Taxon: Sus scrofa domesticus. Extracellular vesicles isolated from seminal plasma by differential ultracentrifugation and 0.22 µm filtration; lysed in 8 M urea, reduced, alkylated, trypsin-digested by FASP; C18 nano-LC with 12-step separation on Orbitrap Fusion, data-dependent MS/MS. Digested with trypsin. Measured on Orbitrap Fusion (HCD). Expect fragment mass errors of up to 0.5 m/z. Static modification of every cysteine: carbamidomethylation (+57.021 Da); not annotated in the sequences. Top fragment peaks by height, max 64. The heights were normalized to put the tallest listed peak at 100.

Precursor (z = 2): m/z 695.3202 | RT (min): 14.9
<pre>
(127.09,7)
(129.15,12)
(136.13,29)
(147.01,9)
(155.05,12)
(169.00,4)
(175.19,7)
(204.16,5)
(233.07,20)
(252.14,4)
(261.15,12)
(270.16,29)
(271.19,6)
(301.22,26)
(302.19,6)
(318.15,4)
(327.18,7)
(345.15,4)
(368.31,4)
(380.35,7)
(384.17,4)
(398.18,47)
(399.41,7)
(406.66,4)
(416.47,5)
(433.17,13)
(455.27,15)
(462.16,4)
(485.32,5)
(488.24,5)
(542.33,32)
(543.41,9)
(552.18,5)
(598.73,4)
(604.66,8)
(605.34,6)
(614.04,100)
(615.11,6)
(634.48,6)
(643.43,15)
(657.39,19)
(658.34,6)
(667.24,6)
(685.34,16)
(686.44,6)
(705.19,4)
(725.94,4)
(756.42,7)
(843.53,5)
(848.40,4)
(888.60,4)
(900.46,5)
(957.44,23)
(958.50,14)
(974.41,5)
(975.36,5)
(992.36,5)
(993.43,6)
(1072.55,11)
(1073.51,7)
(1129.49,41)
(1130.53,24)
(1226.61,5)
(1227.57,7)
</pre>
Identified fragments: y1 at 147.01 | y2 at 204.16 | y3 at 301.22 | y4 at 398.18 | y5 at 455.27 | y6 at 542.33 | y7 at 657.39 | y8 at 756.42 | y9 at 843.53 | y10 at 900.46 | y11 at 957.44 | y12 at 1072.55 | y13 at 1129.49 | y14^2 at 614.04 | b2 at 261.15 | b3 at 318.15 | b4 at 433.17 | b9 at 848.40 | b11 at 992.36 | y1-H2O at 129.15 | b11-H2O at 974.41 | a2 at 233.07 | a5 at 462.16 | y6 13C at 543.41 | y7 13C at 658.34 | y11 13C at 958.50 | y12 13C at 1073.51 | y13 13C at 1130.53
ID: YPGN(deam)GGSVDSGPPGK
Probability correct: 99%
Formula: C59H88N16O23; Calculated mass: 1388.6208 Da; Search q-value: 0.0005; Neutral mass: 1388.626 Da; Stretches of unproven order: none